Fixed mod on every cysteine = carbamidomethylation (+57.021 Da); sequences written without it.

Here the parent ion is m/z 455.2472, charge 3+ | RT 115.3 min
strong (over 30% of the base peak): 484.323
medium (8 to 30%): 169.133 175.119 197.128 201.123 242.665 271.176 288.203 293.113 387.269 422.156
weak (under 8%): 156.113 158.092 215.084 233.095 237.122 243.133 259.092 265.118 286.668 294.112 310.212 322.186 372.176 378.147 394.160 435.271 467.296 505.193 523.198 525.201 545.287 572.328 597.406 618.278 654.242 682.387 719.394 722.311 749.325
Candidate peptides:
* MTYEELIPVIR (99%)
Formula: C62H102N14O18S | Calculated mass: 1362.7217 Da | Precursor mass error: -1.4 ppm | Backbone bonds with an ion: 8 of 10 | From protein: 3'(2'),5'-bisphosphate nucleotidase CysQ (cysQ, Q5LWI1) | Location: 1-11
What each peak is:
175.119 → y1
288.203 → y2
387.269 → y3
484.323 → y4
242.665 → y4++
597.406 → y5
233.095 → b2
525.201 → b4
654.242 → b5
158.092 → y1-NH3
271.176 → y2-NH3
467.296 → y4-NH3
215.084 → b2-H2O
378.147 → b3-H2O
169.133 → internal PV-CO
197.128 → internal PV
237.122 → internal TY-CO
243.133 → internal EL
259.092 → internal EE
265.118 → internal TY
293.113 → internal YE
310.212 → internal IPV
372.176 → internal EEL
394.160 → internal TYE
422.156 → internal YEE

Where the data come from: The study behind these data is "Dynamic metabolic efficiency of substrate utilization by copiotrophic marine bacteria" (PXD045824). The study's record names Alteromonas macleodii and Ruegeria pomeroyi DSS-3. Sample conditions: strain: DSS-3; material: cells; medium: acetate. Digestion of the proteins employed trypsin. For these measurements the instrument was Orbitrap Fusion.